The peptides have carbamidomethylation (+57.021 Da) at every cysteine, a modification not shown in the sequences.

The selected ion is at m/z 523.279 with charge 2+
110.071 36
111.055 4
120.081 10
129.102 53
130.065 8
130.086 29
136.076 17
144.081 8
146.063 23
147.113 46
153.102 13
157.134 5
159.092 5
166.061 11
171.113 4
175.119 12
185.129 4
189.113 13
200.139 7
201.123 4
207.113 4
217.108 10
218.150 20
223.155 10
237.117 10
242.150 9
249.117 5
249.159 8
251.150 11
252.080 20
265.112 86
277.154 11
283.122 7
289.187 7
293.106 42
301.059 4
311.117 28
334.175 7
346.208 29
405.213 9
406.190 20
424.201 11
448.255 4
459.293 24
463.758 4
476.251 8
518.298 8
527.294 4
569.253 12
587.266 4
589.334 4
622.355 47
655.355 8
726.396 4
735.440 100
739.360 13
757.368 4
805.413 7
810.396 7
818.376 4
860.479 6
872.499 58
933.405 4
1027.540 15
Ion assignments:
y7: 735.440
y8: 872.499
y1-H2O: 129.102
y6: 622.355
y1: 147.113
b2-H2O: 293.106
immonium H: 110.071
y4: 346.208
y1-NH3: 130.086
b2: 311.117
y5: 459.293
a1: 146.063
b3-H2O: 406.190
y2: 218.150
immonium Y: 136.076
b6-H2O: 739.360
b4-H2O: 569.253
internal LY: 277.154
internal HL: 251.150
b3: 424.201
internal HL-CO: 223.155
internal LGA: 242.150
internal YLGA: 405.213
internal LY-CO: 249.159
y2-H2O: 200.139
y3: 289.187
internal YLG: 334.175
a2: 283.122
b7-H2O: 810.396
b4: 587.266
internal HLYL: 527.294
b6: 757.368
internal LG: 171.113
y2-NH3: 201.123
ID: [Delta:H(2)C(2)]-M[Oxidation]HLYLGAAK
Confidence in the match: 90%
PTMs: an acetaldehyde adduct on the N-terminus and oxidation on M1 | Intensity explained: 70% | Backbone bonds with an ion: 8 of 8 | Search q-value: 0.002 | Measured neutral mass: 1044.543 Da | Order taken from the database: none

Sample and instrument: Origin (species): Homo sapiens. Experimental condition: strain: HEK293T; material: cell lysate pulldown; extract: neutravidin affinity pulldown. The digestion used trypsin. The data come from Orbitrap Exploris 480. These are deconvoluted peaks, so an ion of higher charge, the precursor included, can appear at its 1+ m/z.